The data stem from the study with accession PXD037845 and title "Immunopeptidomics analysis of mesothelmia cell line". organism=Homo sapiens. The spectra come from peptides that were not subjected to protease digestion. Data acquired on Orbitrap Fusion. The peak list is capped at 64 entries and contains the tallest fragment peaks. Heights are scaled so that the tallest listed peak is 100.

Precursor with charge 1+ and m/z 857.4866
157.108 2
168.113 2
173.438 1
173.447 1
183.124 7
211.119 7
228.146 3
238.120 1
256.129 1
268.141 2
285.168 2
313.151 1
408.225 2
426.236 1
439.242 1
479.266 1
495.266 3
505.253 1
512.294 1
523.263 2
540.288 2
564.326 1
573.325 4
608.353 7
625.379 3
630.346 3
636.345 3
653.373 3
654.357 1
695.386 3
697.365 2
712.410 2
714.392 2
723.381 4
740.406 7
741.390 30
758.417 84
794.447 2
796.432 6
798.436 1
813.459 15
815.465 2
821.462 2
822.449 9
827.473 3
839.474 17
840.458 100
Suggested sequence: RAGPGTLSV
Certainty: near certain, 99%
Modified residues: none | Measured neutral mass: 856.479 Da | Residues the ladder does not order: R1-A2, P4-G5
Ions assigned:
157.108 2 n/a
168.113 2 n/a
173.438 1 n/a
173.447 1 n/a
183.124 7 n/a
211.119 7 n/a
228.146 3 b2
238.120 1 int. PGT-H2O
256.129 1 int. PGT
268.141 2 n/a
285.168 2 b3
313.151 1 int. GPGT
408.225 2 n/a
426.236 1 n/a
439.242 1 b5
479.266 1 n/a
495.266 3 n/a
505.253 1 n/a
512.294 1 a6
523.263 2 b6-NH3
540.288 2 b6
564.326 1 n/a
573.325 4 y6
608.353 7 n/a
625.379 3 a7
630.346 3 y7
636.345 3 b7-NH3
653.373 3 b7
654.357 1 n/a
695.386 3 n/a
697.365 2 n/a
712.410 2 a8
714.392 2 n/a
723.381 4 b8-NH3
740.406 7 b8
741.390 30 n/a
758.417 84 n/a
794.447 2 n/a
796.432 6 n/a
798.436 1 n/a
813.459 15 n/a
815.465 2 n/a
821.462 2 n/a
822.449 9 n/a
827.473 3 n/a
839.474 17 precursor-H2O
840.458 100 precursor-NH3